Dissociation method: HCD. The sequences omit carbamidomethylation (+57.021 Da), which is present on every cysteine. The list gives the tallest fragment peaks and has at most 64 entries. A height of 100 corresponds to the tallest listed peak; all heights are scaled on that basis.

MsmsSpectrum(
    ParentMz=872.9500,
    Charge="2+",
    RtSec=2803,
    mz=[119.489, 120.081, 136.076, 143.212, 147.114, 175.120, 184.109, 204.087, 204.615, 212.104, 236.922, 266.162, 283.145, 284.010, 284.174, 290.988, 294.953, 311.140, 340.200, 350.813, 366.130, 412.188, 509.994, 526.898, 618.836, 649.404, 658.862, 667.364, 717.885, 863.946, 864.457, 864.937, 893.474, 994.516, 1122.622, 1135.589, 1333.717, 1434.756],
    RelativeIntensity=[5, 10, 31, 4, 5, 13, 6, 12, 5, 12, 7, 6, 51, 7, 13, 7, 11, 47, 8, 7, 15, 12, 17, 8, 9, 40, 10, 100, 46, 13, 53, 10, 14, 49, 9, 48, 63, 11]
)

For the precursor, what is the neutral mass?
Applying (m/z − 1.00728) × 2 yields 1743.885 Da.

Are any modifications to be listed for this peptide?
No modifications to list.

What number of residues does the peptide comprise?
Number of residues: 14.

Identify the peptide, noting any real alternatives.
YFTPNKTEDTIFLR
Certainty: 99%

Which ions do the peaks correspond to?
* 120.081 = F immonium
* 136.076 = Y immonium
* 175.120 = y1
* 184.109 = PN-CO internal
* 212.104 = PN internal
* 283.145 = a2
* 311.140 = b2
* 340.200 = PNK internal
* 412.188 = b3
* 618.836 = y10²⁺
* 649.404 = y5
* 667.364 = y11²⁺
* 717.885 = y12²⁺
* 863.946 = precursor-H2O²⁺
* 893.474 = y7
* 994.516 = y8
* 1122.622 = y9
* 1333.717 = y11
* 1434.756 = y12